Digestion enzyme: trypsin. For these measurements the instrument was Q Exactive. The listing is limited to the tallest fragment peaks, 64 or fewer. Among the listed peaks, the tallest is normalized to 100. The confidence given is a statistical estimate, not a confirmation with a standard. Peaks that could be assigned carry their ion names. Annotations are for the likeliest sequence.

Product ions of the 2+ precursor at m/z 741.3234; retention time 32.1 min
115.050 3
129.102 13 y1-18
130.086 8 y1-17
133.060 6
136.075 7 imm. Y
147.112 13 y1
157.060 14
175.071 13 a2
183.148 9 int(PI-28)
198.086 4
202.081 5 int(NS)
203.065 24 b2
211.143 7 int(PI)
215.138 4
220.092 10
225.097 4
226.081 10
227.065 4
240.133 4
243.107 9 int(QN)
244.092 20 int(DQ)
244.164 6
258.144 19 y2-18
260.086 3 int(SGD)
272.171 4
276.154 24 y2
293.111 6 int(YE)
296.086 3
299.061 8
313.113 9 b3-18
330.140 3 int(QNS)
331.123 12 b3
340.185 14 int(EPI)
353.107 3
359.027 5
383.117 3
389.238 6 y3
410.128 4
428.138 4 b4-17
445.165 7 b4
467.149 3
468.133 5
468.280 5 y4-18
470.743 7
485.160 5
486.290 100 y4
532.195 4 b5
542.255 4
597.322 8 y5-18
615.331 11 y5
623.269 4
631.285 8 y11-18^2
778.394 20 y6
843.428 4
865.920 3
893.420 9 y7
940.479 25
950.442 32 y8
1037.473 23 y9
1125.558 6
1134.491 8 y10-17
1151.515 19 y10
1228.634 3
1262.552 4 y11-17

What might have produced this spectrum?
SDQNSGDYEPIEK, high, 99%

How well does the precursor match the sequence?
Theoretical m/z = 741.3232, thus error = +0.3 ppm.